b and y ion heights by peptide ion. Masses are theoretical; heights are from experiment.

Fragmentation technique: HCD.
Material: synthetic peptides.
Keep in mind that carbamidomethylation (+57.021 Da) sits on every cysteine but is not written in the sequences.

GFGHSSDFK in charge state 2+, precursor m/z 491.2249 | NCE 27
• 147.113[18] "y(1)"
• 205.097[8] "b(2)"
• 262.119[2] "b(3)"
• 294.181[100] "y(2)"
• 344.638[1] "b(7)++"
• 360.669[15] "y(6)++"
• 389.180[32] "y(7)++"
• 399.178[11] "b(4)"
• 409.208[1] "y(3)"
• 418.172[1] "b(8)++"
• 462.714[10] "y(8)++"
• 486.210[7] "b(5)"
• 496.240[5] "y(4)"
• 573.242[2] "b(6)"
• 583.272[22] "y(5)"
• 688.269[61] "b(7)"
• 720.331[6] "y(6)"
• 777.353[24] "y(7)"
• 835.337[8] "b(8)"

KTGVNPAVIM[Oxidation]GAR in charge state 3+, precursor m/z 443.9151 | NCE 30
• 175.119[13] "y(1)"
• 225.610[1] "y(4)++"
• 230.150[1] "b(2)"
• 246.156[1] "y(2)"
• 250.645[4] "b(5)++"
• 282.152[10] "y(5)++"
• 299.171[15] "b(6)++"
• 303.178[19] "y(3)"
• 331.686[1] "y(6)++"
• 334.690[6] "b(7)++"
• 384.224[1] "b(8)++"
• 415.731[4] "y(8)++"
• 440.766[1] "b(9)++"
• 450.213[28] "y(4)"
• 500.283[100] "b(5)"
• 563.297[39] "y(5)"
• 578.313[1] "b(12)++"
• 662.365[45] "y(6)"
• 668.373[30] "b(7)"
• 733.403[4] "y(7)"
• 767.441[15] "b(8)"
• 830.455[1] "y(8)"
• 880.525[2] "b(9)"

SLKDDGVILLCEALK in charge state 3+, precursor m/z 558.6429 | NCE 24
• 147.113[15] "y(1)"
• 201.123[13] "b(2)"
• 260.197[7] "y(2)"
• 367.199[16] "y(6)++"
• 414.727[16] "b(8)++"
• 423.741[32] "y(7)++"
• 444.245[5] "b(4)"
• 460.277[6] "y(4)"
• 471.269[16] "b(9)++"
• 480.283[21] "y(8)++"
• 616.294[16] "b(6)"
• 620.307[67] "y(5)"
• 715.362[95] "b(7)"
• 733.391[100] "y(6)"
• 737.403[7] "y(13)++"
• 828.446[66] "b(8)"
• 846.475[71] "y(7)"
• 941.530[18] "b(9)"
• 959.559[14] "y(8)"

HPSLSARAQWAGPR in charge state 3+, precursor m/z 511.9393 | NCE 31
• 175.119[1] "y(1)"
• 235.119[16] "b(2)"
• 272.172[1] "y(2)"
• 329.193[1] "y(3)"
• 400.230[1] "y(4)"
• 435.235[1] "b(4)"
• 471.257[1] "y(8)++"
• 506.775[1] "y(9)++"
• 550.291[6] "y(10)++"
• 586.310[2] "y(5)"
• 603.312[1] "b(11)++"
• 606.833[11] "y(11)++"
• 631.823[1] "b(12)++"
• 650.349[41] "y(12)++"
• 680.349[1] "b(13)++"
• 698.876[100] "y(13)++"
• 714.368[1] "y(6)"
• 785.405[1] "y(7)"

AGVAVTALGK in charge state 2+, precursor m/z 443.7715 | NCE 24
• 129.066[5] "b(2)"
• 204.134[8] "y(2)"
• 228.134[36] "b(3)"
• 294.689[1] "y(6)++"
• 299.171[19] "b(4)"
• 317.218[5] "y(3)"
• 330.208[1] "y(7)++"
• 379.742[13] "y(8)++"
• 388.255[7] "y(4)"
• 398.240[4] "b(5)"
• 408.253[1] "y(9)++"
• 489.303[33] "y(5)"
• 499.287[1] "b(6)"
• 570.325[1] "b(7)"
• 588.372[52] "y(6)"
• 659.409[100] "y(7)"
• 683.409[1] "b(8)"
• 740.430[1] "b(9)"
• 758.477[7] "y(8)"
• 815.499[9] "y(9)"

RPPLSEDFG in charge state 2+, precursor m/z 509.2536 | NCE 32
• 223.108[16] "y(2)"
• 254.161[6] "b(2)"
• 276.169[1] "b(5)++"
• 340.690[2] "b(6)++"
• 351.214[1] "b(3)"
• 398.203[4] "b(7)++"
• 464.298[14] "b(4)"
• 471.738[1] "b(8)++"
• 551.330[7] "b(5)"
• 680.373[12] "b(6)"
• 795.400[100] "b(7)"
• 942.468[1] "b(8)"